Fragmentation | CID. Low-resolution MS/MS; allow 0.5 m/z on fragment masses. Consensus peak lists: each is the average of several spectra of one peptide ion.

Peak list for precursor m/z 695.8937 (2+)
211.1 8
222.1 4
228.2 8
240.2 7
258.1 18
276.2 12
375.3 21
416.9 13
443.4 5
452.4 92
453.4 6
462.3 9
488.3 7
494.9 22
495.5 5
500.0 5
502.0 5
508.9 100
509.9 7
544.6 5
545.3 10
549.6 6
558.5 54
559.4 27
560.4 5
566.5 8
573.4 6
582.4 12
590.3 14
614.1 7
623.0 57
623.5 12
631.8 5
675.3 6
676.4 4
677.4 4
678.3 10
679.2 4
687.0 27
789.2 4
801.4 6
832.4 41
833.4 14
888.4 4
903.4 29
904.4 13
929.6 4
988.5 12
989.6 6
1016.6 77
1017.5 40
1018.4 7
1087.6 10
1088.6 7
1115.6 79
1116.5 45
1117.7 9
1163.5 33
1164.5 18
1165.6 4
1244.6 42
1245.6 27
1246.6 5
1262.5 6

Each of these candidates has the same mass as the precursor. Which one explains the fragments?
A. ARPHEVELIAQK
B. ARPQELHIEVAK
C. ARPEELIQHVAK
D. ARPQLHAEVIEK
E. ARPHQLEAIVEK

E. Matched b and y fragment ions: 9 for A, 9 for B, 5 for C, 14 for D and 21 for E.

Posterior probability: 0.99
Explained peaks: 211.1 [b2-NH3] | 228.2 [b2] | 258.1 [y2-H2O] | 276.2 [y2] | 375.3 [y3] | 416.9 [b7++] | 452.4 [b8++] | 462.3 [b4] | 488.3 [y4] | 508.9 [b9++] | 558.5 [b10++] | 582.4 [y10++] | 590.3 [b5] | 623.0 [b11++] | 675.3 [a6] | 687.0 [parent-H2O++] | 801.4 [y7] | 832.4 [b7] | 833.4 [b7 M+1] | 903.4 [b8] | 904.4 [b8 M+1] | 929.6 [y8] | 988.5 [a9] | 1016.6 [b9] | 1017.5 [b9 M+1] | 1087.6 [a10] | 1115.6 [b10] | 1116.5 [b10 M+1] | 1163.5 [y10] | 1164.5 [y10 M+1] | 1244.6 [b11] | 1245.6 [b11 M+1]